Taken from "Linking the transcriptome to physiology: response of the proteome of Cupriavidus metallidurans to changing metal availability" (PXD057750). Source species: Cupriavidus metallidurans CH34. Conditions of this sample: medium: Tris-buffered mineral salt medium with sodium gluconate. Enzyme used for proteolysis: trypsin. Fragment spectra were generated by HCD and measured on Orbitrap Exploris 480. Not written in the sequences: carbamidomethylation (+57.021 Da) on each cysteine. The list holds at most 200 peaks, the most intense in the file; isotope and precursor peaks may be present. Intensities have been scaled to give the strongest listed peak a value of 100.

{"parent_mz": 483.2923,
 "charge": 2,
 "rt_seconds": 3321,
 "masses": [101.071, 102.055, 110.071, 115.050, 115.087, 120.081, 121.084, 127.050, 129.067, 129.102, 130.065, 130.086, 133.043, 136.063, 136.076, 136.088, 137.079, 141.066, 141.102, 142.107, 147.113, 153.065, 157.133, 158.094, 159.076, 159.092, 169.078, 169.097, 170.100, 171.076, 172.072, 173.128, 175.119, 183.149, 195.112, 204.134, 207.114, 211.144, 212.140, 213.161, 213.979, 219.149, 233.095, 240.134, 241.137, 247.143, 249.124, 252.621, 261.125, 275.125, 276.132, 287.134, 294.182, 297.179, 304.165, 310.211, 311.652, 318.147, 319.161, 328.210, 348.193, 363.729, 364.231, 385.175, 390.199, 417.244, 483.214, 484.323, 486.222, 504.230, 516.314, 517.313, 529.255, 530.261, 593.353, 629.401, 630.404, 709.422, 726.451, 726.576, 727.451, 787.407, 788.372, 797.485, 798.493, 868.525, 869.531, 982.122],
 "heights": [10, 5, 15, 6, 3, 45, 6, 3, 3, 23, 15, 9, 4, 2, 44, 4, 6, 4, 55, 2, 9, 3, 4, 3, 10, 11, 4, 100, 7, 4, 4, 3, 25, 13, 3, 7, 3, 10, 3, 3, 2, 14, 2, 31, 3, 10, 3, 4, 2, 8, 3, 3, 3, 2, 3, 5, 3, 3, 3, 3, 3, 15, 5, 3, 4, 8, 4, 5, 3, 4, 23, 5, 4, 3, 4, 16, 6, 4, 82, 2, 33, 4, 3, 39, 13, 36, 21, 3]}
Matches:
1. PAAPIVLER - near certain
Monoisotopic mass: 964.5706 Da | Precursor error: -0.5 ppm | Backbone bonds with an ion: 8 of 8 | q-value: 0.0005 | From protein: Elongation factor G 1 (fusA1, Q1LI29) | Residues: 400-408 | Organism: Cupriavidus metallidurans | Residues whose order the peaks leave open: none
Fragment annotation: [(102.06, "immonium E"), (141.10, "a2+"), (142.11, "a2+ isotope"), (158.09, "y1-NH3+"), (169.10, "b2+"), (170.10, "b2+ isotope"), (175.12, "y1+"), (183.15, "internal PI-CO"), (211.14, "internal PI"), (212.14, "a3+"), (213.16, "internal IV"), (240.13, "b3+"), (241.14, "b3+ isotope"), (287.13, "y2-NH3+"), (304.17, "y2+"), (310.21, "internal PIV"), (363.73, "y6++"), (364.23, "y6++ isotope"), (417.24, "y3+"), (516.31, "y4+"), (517.31, "y4+ isotope"), (629.40, "y5+"), (630.40, "y5+ isotope"), (709.42, "y6-NH3+"), (726.45, "y6+"), (727.45, "y6+ isotope"), (797.49, "y7+"), (798.49, "y7+ isotope"), (868.53, "y8+"), (869.53, "y8+ isotope")]